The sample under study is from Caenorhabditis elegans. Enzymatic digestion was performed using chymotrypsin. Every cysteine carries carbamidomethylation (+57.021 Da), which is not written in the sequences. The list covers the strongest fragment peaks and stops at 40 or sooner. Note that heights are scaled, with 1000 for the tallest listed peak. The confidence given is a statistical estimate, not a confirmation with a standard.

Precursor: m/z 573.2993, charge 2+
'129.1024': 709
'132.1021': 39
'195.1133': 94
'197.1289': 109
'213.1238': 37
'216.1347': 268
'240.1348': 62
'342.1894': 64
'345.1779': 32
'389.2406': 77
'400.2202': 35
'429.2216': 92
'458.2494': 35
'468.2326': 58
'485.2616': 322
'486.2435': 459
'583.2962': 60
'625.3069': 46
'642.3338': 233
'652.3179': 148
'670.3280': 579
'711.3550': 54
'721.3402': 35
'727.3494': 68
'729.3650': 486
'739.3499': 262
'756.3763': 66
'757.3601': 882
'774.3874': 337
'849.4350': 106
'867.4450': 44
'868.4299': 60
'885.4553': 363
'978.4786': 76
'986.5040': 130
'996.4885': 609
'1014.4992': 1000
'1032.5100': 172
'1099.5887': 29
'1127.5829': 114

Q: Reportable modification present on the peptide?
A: Nope.

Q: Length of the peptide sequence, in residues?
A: 11 residues.

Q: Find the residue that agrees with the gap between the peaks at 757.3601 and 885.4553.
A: Here the gap is 128.0952, a match for lysine (K) with its residue mass of 128.0950.

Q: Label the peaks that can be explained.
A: 132.10 = y1, 389.24 = y3, 342.19 = b3, 429.22 = b4, 486.24 = b5, 583.30 = b6, 670.33 = b7, 757.36 = b8, 885.46 = b9, 1014.50 = b10, 468.23 = b5-H2O, 652.32 = b7-H2O, 739.35 = b8-H2O, 867.45 = b9-H2O, 868.43 = b9-NH3, 996.49 = b10-H2O, 458.25 = a5, 642.33 = a7, 729.37 = a8, 986.50 = a10, 216.13 = int SK, 345.18 = int SKE, 400.22 = int PSSK

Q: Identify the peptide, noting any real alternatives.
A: RGQSGPSSKEL - secure, 99%

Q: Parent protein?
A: Protein disulfide-isomerase (pdi-3, G5ED07), residues 124 to 134.